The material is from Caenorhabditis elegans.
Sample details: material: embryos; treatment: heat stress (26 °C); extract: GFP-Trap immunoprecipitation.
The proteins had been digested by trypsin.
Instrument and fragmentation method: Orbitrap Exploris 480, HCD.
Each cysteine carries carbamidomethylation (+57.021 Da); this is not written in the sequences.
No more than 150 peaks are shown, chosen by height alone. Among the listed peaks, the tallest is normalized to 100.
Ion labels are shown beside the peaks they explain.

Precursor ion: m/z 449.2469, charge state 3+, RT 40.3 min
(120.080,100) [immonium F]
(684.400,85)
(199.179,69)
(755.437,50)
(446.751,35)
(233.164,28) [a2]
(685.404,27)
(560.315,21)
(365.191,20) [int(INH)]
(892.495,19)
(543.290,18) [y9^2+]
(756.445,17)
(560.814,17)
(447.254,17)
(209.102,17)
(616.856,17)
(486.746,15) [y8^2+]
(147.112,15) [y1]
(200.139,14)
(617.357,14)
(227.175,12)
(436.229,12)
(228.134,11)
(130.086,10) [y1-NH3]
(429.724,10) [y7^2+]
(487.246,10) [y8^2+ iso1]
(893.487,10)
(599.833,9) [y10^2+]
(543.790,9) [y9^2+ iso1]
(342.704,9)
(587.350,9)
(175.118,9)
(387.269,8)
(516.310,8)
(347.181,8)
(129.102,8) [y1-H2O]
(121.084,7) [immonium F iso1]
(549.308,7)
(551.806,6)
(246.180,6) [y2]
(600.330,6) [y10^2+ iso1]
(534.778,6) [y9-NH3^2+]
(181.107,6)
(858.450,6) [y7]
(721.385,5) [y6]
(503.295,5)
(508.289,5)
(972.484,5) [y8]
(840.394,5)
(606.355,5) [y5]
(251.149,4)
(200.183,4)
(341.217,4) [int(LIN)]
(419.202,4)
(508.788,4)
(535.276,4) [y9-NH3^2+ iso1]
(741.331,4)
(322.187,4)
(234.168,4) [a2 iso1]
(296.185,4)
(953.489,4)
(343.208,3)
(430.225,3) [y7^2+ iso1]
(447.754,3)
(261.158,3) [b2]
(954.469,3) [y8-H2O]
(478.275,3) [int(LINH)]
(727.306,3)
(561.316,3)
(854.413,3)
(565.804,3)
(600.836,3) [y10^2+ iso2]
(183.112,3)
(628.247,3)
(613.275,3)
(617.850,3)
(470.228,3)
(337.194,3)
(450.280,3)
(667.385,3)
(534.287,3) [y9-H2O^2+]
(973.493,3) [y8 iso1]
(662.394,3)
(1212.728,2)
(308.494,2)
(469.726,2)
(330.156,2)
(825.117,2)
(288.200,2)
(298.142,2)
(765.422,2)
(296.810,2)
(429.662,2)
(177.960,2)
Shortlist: {"FLINHDFNVVK": "99%"}
Modified residues: none; Formula: C64H96N16O16; Monoisotopic mass: 1344.7190 Da; Explained intensity: 34%; Backbone bonds with an ion: 8 of 10; Organism: Caenorhabditis elegans; Order taken from the database: F7-V9